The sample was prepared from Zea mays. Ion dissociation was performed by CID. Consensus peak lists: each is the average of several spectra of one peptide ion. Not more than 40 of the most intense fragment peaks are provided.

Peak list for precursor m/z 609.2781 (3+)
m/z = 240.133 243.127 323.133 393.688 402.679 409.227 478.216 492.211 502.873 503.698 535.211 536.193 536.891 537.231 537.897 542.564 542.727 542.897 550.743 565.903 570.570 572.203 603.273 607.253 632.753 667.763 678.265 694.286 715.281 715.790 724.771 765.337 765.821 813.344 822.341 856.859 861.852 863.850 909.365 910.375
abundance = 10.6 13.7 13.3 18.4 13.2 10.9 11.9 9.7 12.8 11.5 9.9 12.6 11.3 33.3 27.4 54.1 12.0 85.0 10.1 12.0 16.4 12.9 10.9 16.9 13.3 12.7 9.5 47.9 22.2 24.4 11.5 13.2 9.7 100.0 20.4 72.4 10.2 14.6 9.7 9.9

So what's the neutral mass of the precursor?
1824.812 Da, obtained as 3 × (m/z − 1.00728).

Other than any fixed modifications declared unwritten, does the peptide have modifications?
No modifications to list.

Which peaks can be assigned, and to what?
y(15)(2+) (813.344) | y(15)(3+) isotope (542.897) | y(16)(2+) (856.859) | y(15)(3+) (542.564) | y(6) (694.286) | y(13)(2+) isotope (715.790) | y(13)(2+) (715.281) | y(7) (822.341) | y(5) (607.253) | y(7)-H2O(2+) (402.679) | y(4) (478.216) | y(9)-NH3(2+) (503.698) | parent-H2O(3+) (603.273) | y(8) isotope (910.375) | y(8) (909.365) | y(12)-NH3(2+) (678.265)

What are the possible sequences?
#1 ISPVGHDPNSQSEDSEK (prob. 99%)